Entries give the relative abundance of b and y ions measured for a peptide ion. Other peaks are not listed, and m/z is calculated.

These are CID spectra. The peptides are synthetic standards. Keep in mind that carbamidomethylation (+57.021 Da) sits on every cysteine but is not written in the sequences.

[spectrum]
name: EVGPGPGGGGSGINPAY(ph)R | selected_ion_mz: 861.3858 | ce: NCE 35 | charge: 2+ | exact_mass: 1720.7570
| ProductMz | Height % | annotation |
| ----- | ----- | ----- |
| 1547.653 | 2 | b17 |
| 1339.579 | 2 | y14 |
| 1304.623 | 1 | b16 |
| 1282.558 | 9 | y13 |
| 1185.505 | 2 | y12 |
| 1136.533 | 9 | b14 |
| 1128.483 | 6 | y11 |
| 1071.462 | 7 | y10 |
| 1022.490 | 6 | b13 |
| 1014.440 | 7 | y9 |
| 957.419 | 5 | y8 |
| 909.406 | 1 | b12 |
| 870.387 | 10 | y7 |
| 852.385 | 17 | b11 |
| 813.365 | 2 | y6 |
| 796.865 | 4 | y17^2 |
| 765.353 | 1 | b10 |
| 747.330 | 100 | y16^2 |
| 718.820 | 59 | y15^2 |
| 708.331 | 1 | b9 |
| 700.281 | 28 | y5 |
| 670.293 | 3 | y14^2 |
| 651.310 | 1 | b8 |
| 641.782 | 13 | y13^2 |
| 586.238 | 37 | y4 |
| 489.186 | 2 | y3 |
| 418.149 | 4 | y2 |

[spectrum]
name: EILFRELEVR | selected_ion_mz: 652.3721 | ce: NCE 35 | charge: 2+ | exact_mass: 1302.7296
| ProductMz | Height % | annotation |
| ----- | ----- | ----- |
| 1129.625 | 12 | b9 |
| 1030.557 | 100 | b8 |
| 901.514 | 10 | b7 |
| 788.430 | 9 | b6 |
| 659.388 | 3 | b5 |
| 645.357 | 7 | y5 |
| 587.851 | 37 | y9^2 |
| 531.309 | 3 | y8^2 |
| 516.314 | 11 | y4 |
| 474.767 | 1 | y7^2 |
| 403.230 | 2 | y3 |
| 274.187 | 54 | y2 |
| 243.134 | 2 | b2 |

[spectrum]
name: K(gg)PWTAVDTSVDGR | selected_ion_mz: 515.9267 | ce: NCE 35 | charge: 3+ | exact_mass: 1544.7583
| ProductMz | Height % | annotation |
| ----- | ----- | ----- |
| 1013.505 | 2 | b8 |
| 912.457 | 9 | b7 |
| 848.411 | 3 | y8 |
| 797.430 | 41 | b6 |
| 749.342 | 44 | y7 |
| 698.362 | 68 | b5 |
| 686.331 | 8 | b12^2 |
| 657.820 | 20 | b11^2 |
| 652.318 | 9 | y12^2 |
| 634.315 | 40 | y6 |
| 627.325 | 14 | b4 |
| 603.791 | 6 | y11^2 |
| 600.306 | 92 | b10^2 |
| 550.772 | 99 | b9^2 |
| 533.268 | 76 | y5 |
| 526.277 | 5 | b3 |
| 510.751 | 1 | y10^2 |
| 507.256 | 100 | b8^2 |
| 460.228 | 6 | y9^2 |
| 456.732 | 44 | b7^2 |
| 446.236 | 98 | y4 |
| 424.709 | 23 | y8^2 |
| 399.219 | 58 | b6^2 |
| 375.175 | 17 | y7^2 |
| 349.685 | 12 | b5^2 |
| 347.167 | 70 | y3 |
| 340.198 | 11 | b2 |
| 317.661 | 18 | y6^2 |
| 314.166 | 2 | b4^2 |
| 267.138 | 7 | y5^2 |
| 232.140 | 32 | y2 |
| 223.622 | 2 | y4^2 |
| 175.119 | 5 | y1 |
| 170.603 | 3 | b2^2 |

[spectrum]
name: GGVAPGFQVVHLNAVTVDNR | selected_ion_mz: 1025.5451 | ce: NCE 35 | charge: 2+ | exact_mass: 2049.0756
| ProductMz | Height % | annotation |
| ----- | ----- | ----- |
| 1765.934 | 7 | y16 |
| 1761.928 | 11 | b18 |
| 1646.901 | 5 | b17 |
| 1611.860 | 1 | y14 |
| 1547.833 | 2 | b16 |
| 1464.792 | 6 | y13 |
| 1446.785 | 12 | b15 |
| 1347.717 | 4 | b14 |
| 1336.733 | 11 | y12 |
| 1276.680 | 6 | b13 |
| 1237.665 | 26 | y11 |
| 1162.637 | 15 | b12 |
| 1138.596 | 40 | y10 |
| 1049.553 | 9 | b11 |
| 1001.537 | 18 | y9 |
| 997.034 | 5 | y19^2 |
| 968.524 | 4 | y18^2 |
| 938.489 | 2 | b19^2 |
| 918.989 | 16 | y17^2 |
| 912.494 | 11 | b10 |
| 888.453 | 18 | y8 |
| 883.471 | 100 | y16^2 |
| 834.944 | 3 | y15^2 |
| 823.954 | 3 | b17^2 |
| 813.425 | 7 | b9 |
| 806.434 | 4 | y14^2 |
| 774.410 | 8 | y7 |
| 732.900 | 2 | y13^2 |
| 723.896 | 2 | b15^2 |
| 714.357 | 4 | b8 |
| 703.373 | 6 | y6 |
| 604.305 | 11 | y5 |
| 586.298 | 3 | b7 |
| 581.822 | 1 | b12^2 |
| 503.257 | 3 | y4 |
| 404.189 | 5 | y3 |
| 289.162 | 3 | y2 |

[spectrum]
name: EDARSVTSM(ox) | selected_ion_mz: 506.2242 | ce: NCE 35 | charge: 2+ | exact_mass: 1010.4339
| ProductMz | Height % | annotation |
| ----- | ----- | ----- |
| 882.399 | 1 | y8 |
| 846.395 | 34 | b8 |
| 767.372 | 16 | y7 |
| 759.363 | 57 | b7 |
| 696.334 | 10 | y6 |
| 658.315 | 53 | b6 |
| 559.247 | 5 | b5 |
| 540.233 | 15 | y5 |
| 472.215 | 13 | b4 |
| 453.201 | 11 | y4 |
| 441.703 | 4 | y8^2 |
| 423.701 | 4 | b8^2 |
| 384.189 | 20 | y7^2 |
| 354.133 | 100 | y3 |
| 348.671 | 2 | y6^2 |
| 316.114 | 2 | b3 |
| 253.085 | 100 | y2 |
| 245.077 | 11 | b2 |
| 236.611 | 2 | b4^2 |
| 166.053 | 41 | y1 |